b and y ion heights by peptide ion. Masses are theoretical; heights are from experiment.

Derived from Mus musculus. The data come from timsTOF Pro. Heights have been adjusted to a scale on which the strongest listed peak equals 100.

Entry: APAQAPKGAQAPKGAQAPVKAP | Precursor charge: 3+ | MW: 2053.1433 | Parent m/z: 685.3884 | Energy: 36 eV
           m/z  intensité [%]    attribution
============================================
       315.203             43            y3+
       368.193             51            b4+
       439.230             31            b5+
       460.751             30          b10++
       496.270             44          b11++
       511.324             38            y5+
       532.317             53          y11++
       536.283             33            b6+
       544.796             26          b12++
       567.835             36          y12++
       582.361              6            y6+
       637.354             49          b14++
       664.378             38            b7+
       672.873             58          b15++
       695.894             38          y15++
       710.420             32            y7+
       721.399             43            b8+
       736.902             55          b16++
       759.941             27          y16++
       772.421            100          b17++
       792.436             36            b9+
       808.468             30          y17++
       820.947             47          b18++
       838.478             12            y9+
       843.986             34          y18++
       870.481             90          b19++
       908.015             33          y19++
       920.495             31           b10+
       934.529             52          b20++
       943.534             34          y20++
       966.573             19           y10+
       970.047             64          b21++
       991.532             41           b11+
      1063.626             18           y11+
      1088.585             19           b12+
END

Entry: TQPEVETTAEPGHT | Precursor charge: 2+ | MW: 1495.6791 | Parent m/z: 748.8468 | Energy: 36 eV
           m/z  intensité [%]    attribution
============================================
       411.199            100            y4+
       456.209             81            b4+
       540.241             72            y5+
       555.277             48            b5+
       611.278             38            y6+
       684.320             58            b6+
       712.326             43            y7+
       813.374             94            y8+
       942.416             63            y9+
      1041.485             57           y10+
END

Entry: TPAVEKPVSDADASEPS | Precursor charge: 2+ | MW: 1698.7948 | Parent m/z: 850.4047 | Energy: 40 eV
           m/z  intensité [%]    attribution
============================================
       332.145            100            y3+
       419.177             62            y4+
       490.214             27            y5+
       498.256             27            b5+
       626.351             49            b6+
       723.404              8            b7+
       822.472             36            b8+
       878.337             60            y9+
       909.504             45            b9+
      1095.568             25           b11+
END

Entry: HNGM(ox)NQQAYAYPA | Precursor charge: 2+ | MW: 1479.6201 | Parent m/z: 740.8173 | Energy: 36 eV
           m/z  intensité [%]    attribution
============================================
       350.171             61            y3+
       456.166             63            b4+
       570.209              8            b5+
       698.267             54            b6+
       826.326             72            b7+
       897.363            100            b8+
      1060.427             41            b9+
END

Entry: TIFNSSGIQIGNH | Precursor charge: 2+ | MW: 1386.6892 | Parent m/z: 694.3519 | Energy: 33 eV
           m/z  intensité [%]    attribution
============================================
       327.141             79            y3+
       362.207             49            b3+
       440.225            100            y4+
       568.284             72            y5+
       738.389             76            y7+
       912.453             77            y9+
END

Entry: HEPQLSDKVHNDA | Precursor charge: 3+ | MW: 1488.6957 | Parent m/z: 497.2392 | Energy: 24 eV
           m/z  intensité [%]    attribution
============================================
       303.156             66           b5++
       319.125             87            y3+
       342.177             53           y6++
       364.162             53            b3+
       443.207             55           y8++
       456.184             59            y4+
       492.220             50            b4+
       555.252             42            y5+
       586.296            100          b10++
       605.304             37            b5+
       612.304             80          y11++
       676.826             58          y12++
       683.347             53            y6+
       692.336             37            b6+
       798.374             48            y7+
       807.363             37            b7+
       885.406             17            y8+
       998.490             23            y9+
END

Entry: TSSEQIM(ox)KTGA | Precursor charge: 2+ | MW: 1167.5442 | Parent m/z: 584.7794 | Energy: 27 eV
           m/z  intensité [%]    attribution
============================================
       376.219             67            y4+
       405.162             46            b4+
       523.254             63            y5+
       533.220             65            b5+
       636.339            100            y6+
       646.304             50            b6+
       764.397             47            y7+
       793.340             44            b7+
       893.440             35            y8+
       921.435             47            b8+
       980.472             39            y9+
      1022.482             63            b9+
      1067.504             42           y10+
      1079.504             31           b10+
END

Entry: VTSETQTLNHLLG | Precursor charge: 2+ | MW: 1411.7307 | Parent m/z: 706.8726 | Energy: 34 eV
           m/z  intensité [%]    attribution
============================================
       417.198            100            b4+
       439.266             94            y4+
       553.309             59            y5+
       646.304             53            b6+
       666.393             27            y6+
       747.352             48            b7+
       767.441             46            y7+
       895.500             48            y8+
       996.547             26            y9+
END

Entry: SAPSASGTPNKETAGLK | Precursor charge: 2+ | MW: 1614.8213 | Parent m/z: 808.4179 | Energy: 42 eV
           m/z  intensité [%]    attribution
============================================
       317.218             85            y3+
       388.255             94            y4+
       489.303             19            y5+
       501.230             91            b6+
       659.299             92            b8+
       746.441             91            y7+
       957.536             49            y9+
      1058.584            100           y10+
END